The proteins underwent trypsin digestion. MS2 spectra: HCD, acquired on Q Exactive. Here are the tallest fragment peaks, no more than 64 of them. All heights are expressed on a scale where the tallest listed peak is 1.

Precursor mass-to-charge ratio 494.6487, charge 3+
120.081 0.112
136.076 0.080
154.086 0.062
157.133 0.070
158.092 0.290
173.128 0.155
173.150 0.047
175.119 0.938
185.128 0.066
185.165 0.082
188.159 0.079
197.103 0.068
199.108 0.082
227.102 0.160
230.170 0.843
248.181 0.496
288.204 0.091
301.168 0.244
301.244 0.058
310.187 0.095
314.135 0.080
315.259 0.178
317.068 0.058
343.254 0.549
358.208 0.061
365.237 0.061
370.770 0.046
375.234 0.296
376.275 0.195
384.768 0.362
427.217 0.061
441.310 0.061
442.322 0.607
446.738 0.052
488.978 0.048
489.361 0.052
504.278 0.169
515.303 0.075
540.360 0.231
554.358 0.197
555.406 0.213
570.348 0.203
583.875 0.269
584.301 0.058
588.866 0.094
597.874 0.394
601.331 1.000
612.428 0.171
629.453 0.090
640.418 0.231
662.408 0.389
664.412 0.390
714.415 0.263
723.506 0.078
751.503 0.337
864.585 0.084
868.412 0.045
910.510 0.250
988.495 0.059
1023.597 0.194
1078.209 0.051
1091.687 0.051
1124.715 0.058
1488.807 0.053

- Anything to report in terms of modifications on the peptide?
  Affirmative: a TMT 6/10/11-plex tag on the N-terminus.

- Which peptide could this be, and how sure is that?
  * (tmt)-LVLGRLPESLR | confident

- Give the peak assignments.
  175.119 is y1, 288.204 is y2, 375.234 is y3, 504.278 is y4, 601.331 is y5, 301.168 is y5²⁺, 714.415 is y6, 570.348 is y10²⁺, 343.254 is b1, 442.322 is b2, 555.406 is b3, 612.428 is b4, 384.768 is b5²⁺, 441.310 is b6²⁺, 554.358 is b8²⁺, 597.874 is b9²⁺, 158.092 is y1-NH3, 358.208 is y3-NH3, 584.301 is y5-NH3, 910.510 is y8-NH3, 1023.597 is y9-NH3, 751.503 is b5-NH3, 864.585 is b6-NH3, 588.866 is b9-H2O²⁺, 315.259 is a1, 488.978 is precursor-NH3³⁺, 199.108 is internal PE-CO, 227.102 is internal PE, 314.135 is internal PES, 427.217 is internal LPES, 230.170 is tag ion

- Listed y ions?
  y1, y2, y3, y4, y5, y6 and y10.